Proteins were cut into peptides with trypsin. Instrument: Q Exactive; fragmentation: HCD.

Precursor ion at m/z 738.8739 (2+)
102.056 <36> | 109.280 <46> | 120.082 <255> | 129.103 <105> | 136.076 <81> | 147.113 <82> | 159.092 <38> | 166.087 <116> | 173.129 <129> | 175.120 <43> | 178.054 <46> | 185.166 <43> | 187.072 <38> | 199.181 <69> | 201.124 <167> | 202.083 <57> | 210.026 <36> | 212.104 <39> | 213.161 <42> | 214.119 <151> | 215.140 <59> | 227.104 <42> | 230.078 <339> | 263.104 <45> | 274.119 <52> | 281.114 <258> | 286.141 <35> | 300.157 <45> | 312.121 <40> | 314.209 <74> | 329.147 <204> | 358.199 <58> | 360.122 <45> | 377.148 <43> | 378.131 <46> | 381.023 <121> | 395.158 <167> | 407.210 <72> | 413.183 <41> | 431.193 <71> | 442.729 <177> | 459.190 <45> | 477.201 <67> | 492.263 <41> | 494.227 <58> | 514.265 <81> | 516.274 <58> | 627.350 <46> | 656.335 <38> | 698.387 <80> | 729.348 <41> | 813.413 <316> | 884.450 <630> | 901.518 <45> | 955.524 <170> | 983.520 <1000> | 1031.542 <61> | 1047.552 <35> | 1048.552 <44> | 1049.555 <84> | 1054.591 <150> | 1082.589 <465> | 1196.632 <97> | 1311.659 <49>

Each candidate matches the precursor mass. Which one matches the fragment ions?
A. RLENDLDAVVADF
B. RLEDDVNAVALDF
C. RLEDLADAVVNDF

Candidate C. For the b and y ions, the match counts are 5 for A, 6 for B and 17 for C.

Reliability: very high, 99%
Fragment annotation: y1 +F at 166.087, y2 +D at 281.114, y3 +N at 395.158, y4 +V at 494.227, b4 at 514.265, b5 +L at 627.350, b6 +A at 698.387, b7 +D at 813.413, b7++ at 407.210, b8 +A at 884.450, b8++ at 442.729, b9 +V at 983.520, b9++ at 492.263, b10 +V at 1082.589, b11 +N at 1196.632, b12 +D at 1311.659, b12++ at 656.335, y2-H2O at 263.104, y3-H2O at 377.148, y3-NH3 at 378.131, y4-NH3 at 477.201, a9 at 955.524, a10 at 1054.591, internal AD at 187.072, internal ND-CO at 202.083, internal VN at 214.119, internal ND at 230.078, internal DAV at 286.141, internal DLA at 300.157, internal VND at 329.147, imm. E at 102.056, imm. F at 120.082